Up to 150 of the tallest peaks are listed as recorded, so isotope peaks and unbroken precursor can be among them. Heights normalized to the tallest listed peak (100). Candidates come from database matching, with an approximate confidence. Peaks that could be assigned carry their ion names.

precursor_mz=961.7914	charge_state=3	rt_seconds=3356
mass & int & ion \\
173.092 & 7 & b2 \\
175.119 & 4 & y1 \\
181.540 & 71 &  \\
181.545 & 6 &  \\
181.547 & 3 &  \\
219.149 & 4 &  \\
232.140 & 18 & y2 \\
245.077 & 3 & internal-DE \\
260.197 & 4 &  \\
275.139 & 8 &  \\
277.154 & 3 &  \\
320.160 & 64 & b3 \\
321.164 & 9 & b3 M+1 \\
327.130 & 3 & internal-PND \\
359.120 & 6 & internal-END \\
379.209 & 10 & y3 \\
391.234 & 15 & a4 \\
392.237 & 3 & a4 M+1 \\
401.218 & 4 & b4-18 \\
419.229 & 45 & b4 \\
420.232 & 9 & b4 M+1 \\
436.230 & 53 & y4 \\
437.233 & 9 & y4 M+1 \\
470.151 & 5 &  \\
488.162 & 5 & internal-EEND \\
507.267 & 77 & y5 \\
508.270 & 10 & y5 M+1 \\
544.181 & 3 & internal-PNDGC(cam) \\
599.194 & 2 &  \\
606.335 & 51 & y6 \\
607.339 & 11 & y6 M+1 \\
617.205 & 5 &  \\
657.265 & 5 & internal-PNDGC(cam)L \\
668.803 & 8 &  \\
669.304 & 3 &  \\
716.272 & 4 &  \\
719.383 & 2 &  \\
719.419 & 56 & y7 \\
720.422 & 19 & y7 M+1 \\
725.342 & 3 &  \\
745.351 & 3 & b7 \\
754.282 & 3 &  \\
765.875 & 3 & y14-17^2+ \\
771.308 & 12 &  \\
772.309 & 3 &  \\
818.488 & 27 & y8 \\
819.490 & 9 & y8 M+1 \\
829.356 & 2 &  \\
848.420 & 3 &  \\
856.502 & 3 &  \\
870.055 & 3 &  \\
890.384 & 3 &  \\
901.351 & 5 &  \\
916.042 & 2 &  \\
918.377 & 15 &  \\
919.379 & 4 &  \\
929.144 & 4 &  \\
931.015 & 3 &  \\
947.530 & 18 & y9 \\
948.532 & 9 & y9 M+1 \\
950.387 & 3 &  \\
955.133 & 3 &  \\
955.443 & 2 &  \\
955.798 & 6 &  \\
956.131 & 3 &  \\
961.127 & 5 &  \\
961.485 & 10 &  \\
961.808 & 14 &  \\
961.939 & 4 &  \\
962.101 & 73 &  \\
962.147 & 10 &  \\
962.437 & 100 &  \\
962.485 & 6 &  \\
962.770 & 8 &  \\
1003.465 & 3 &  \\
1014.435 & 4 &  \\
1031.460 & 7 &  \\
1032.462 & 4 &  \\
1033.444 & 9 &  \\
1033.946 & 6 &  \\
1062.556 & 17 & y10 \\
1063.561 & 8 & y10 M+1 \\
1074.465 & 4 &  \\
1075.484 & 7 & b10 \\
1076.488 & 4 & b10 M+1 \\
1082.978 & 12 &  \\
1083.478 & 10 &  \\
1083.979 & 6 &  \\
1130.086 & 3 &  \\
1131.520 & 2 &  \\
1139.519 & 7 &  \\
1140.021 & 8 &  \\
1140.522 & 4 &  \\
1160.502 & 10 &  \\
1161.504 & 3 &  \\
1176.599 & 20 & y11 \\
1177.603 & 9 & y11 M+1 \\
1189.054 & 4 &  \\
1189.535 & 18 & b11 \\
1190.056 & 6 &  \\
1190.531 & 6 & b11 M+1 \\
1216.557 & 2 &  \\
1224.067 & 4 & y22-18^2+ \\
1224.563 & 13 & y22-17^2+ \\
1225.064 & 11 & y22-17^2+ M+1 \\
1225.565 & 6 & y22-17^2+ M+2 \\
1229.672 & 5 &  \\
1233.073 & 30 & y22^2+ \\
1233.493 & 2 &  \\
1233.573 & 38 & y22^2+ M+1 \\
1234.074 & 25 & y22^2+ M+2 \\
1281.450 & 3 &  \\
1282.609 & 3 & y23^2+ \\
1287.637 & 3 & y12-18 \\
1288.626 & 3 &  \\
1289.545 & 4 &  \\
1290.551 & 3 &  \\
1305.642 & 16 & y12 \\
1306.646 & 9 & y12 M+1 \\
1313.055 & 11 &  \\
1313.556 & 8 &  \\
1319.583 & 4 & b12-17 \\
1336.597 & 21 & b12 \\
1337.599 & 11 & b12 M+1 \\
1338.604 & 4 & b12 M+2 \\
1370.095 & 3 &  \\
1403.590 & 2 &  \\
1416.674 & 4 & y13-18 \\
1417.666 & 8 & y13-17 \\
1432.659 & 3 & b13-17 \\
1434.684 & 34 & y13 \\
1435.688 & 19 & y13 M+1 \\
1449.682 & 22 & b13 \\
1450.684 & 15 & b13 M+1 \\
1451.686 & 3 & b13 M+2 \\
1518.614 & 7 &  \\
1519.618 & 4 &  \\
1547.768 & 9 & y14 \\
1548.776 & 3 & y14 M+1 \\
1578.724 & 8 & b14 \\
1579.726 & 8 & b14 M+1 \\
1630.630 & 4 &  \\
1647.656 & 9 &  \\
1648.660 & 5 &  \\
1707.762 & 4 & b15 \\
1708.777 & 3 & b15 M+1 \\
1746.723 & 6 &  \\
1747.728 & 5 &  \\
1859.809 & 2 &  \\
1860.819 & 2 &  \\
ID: TAFVPNDGC(cam)LNFIEENDEVLVAGFGR - 0.99
Modifications: carbamidomethylation on C9
Calculated monoisotopic mass: 2882.3545 Da
Precursor mass error: -0.7 ppm
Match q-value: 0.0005
Protein: Small ribosomal subunit protein uS12 (RPS23, P62266)
Protein's organism: Homo sapiens
Termini: one end was not made by the enzyme
Residues the ladder does not order: T1-A2, P5-D7, G8-L10

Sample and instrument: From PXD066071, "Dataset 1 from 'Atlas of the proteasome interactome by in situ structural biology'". The sample derives from Homo sapiens. The sample: treatment: in situ SDA crosslinking with UV; fraction: SEC fraction 5. Protease: trypsin. Instrument for these spectra: Orbitrap Eclipse.